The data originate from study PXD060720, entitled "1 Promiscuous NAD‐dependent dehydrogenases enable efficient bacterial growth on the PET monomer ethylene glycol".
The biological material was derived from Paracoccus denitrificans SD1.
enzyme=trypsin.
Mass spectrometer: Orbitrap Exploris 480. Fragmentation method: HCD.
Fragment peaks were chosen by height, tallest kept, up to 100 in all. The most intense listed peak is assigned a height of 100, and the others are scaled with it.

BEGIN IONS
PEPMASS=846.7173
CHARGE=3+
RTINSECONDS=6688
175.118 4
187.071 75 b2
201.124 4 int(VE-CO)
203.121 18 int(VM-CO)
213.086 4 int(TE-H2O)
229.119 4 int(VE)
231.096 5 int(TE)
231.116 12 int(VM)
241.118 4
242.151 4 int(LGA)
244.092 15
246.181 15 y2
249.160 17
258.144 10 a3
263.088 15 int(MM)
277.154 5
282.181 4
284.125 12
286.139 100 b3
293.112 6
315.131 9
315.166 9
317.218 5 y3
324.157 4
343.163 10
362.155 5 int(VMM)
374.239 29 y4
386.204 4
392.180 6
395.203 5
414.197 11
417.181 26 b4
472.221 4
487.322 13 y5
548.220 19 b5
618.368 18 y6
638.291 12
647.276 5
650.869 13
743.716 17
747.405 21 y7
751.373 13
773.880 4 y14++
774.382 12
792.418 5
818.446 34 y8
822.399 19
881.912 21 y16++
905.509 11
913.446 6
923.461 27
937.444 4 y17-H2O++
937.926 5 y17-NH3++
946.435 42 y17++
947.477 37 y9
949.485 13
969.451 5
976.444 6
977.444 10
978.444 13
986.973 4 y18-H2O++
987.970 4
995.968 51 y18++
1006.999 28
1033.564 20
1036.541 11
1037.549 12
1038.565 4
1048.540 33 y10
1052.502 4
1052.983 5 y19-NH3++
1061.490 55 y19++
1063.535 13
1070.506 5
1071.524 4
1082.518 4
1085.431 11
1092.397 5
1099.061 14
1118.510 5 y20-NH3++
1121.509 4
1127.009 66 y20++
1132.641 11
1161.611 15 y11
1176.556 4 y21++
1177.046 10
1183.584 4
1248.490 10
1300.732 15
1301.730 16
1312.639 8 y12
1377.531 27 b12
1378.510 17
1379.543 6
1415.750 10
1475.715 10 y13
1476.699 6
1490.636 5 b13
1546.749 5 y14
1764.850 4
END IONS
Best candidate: DAVMMVESEAYELTEAEMLGAVK plus a sodium ion in place of a proton (+21.982 Da), site not determined
Assignment confidence: good
Protein's organism: Paracoccus denitrificans | Precursor neutral mass: 2537.130 Da